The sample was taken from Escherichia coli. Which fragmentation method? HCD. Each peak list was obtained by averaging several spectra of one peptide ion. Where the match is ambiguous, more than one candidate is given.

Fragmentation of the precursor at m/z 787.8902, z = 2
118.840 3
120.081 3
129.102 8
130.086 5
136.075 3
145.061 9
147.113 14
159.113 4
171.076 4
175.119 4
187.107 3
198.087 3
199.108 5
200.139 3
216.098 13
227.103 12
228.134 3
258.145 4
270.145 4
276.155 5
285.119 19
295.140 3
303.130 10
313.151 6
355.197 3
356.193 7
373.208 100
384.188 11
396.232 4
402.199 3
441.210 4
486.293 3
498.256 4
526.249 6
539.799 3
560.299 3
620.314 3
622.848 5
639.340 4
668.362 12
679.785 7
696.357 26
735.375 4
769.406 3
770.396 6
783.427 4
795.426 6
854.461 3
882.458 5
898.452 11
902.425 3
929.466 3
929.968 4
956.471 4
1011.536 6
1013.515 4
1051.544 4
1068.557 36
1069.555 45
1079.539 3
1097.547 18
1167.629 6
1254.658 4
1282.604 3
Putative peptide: SGASVGIDDM[Carbamidomethyl]VIPEK
Match confidence: strong
Close rivals: SGASVGID[Carbamidomethyl]DMVIPEK [very weak]; SGASVGIDD[Carbamidomethyl]MVIPEK [very weak]
Too few site-determining ions to place the modification firmly.
Theoretical neutral mass: 1573.7658 Da
Share of listed intensity explained: 45%
Organism: Escherichia coli
Residues the ladder does not order: S1-G2, G6-V11
Fragment matches for the leading candidate: {"373.208": "y3", "285.119": "b4-H2O", "147.113": "y1", "216.098": "b3", "227.103": "PE internal", "384.188": "b5-H2O", "303.130": "b4", "145.061": "b2", "129.102": "y1-H2O", "276.155": "y2", "199.108": "PE-CO internal", "130.086": "y1-NH3", "735.375": "y14-H2O(2+)", "159.113": "SV-CO internal", "441.210": "b6-H2O", "258.145": "y2-H2O", "402.199": "b5", "355.197": "y3-H2O", "187.107": "SV internal", "486.293": "y4", "198.087": "b3-H2O"}